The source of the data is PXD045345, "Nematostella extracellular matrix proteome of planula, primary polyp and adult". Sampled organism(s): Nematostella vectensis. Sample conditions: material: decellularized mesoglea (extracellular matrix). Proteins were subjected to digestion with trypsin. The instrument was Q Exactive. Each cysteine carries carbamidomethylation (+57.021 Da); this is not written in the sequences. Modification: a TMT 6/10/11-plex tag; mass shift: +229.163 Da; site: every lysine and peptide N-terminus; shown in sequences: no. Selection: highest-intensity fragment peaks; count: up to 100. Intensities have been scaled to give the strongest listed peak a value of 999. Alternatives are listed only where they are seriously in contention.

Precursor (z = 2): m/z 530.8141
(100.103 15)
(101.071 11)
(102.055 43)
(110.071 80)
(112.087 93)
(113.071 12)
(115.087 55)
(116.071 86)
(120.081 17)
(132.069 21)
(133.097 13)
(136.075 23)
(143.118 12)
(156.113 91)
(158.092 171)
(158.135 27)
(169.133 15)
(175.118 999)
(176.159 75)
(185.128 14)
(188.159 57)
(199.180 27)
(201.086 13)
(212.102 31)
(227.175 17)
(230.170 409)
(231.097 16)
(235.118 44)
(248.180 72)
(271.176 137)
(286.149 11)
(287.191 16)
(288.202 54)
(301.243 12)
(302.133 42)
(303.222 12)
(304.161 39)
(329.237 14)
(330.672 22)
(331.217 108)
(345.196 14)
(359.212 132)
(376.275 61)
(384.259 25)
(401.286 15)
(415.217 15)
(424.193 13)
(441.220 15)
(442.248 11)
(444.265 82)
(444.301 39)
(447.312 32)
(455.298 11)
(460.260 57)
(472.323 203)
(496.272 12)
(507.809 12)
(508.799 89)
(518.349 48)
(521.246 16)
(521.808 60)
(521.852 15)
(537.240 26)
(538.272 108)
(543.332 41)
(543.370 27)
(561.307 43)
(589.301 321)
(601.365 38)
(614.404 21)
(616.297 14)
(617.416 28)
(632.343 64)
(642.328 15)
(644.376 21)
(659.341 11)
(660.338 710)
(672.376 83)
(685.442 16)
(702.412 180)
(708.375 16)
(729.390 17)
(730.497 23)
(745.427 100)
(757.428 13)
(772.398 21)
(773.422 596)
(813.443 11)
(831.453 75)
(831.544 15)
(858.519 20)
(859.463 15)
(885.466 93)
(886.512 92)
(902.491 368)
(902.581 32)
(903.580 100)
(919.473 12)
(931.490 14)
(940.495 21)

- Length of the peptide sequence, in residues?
  The peptide is 7 residues long.

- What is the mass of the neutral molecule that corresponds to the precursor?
  Evaluating 2 × (m/z − 1.00728) gives 1059.614 Da.

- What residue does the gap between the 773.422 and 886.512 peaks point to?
  The gap is 113.090, which matches leucine or isoleucine (L/I), residue mass 113.084.

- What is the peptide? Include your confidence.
  ETEALLR - 99%

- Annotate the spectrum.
  Imm-E: 102.055
Imm-R-NH3: 112.087
y(1)-NH3: 158.092
y(1): 175.118
internal AL: 185.128
internal LL-CO: 199.180
internal EA: 201.086
internal LL: 227.175
intact tag: 230.170
internal TE: 231.097
y(2)-NH3: 271.176
y(2): 288.202
internal TEA: 302.133
a(1): 331.217
b(1): 359.212
y(3)-NH3: 384.259
y(3): 401.286
internal TEAL: 415.217
b(2)-H2O: 442.248
y(4)-NH3: 455.298
b(2): 460.260
y(4): 472.323
precursor-H2O++: 521.808
a(3): 561.307
b(3): 589.301
y(5): 601.365
a(4): 632.343
b(4)-H2O: 642.328
b(4): 660.338
y(6): 702.412
a(5): 745.427
b(5): 773.422
b(6): 886.512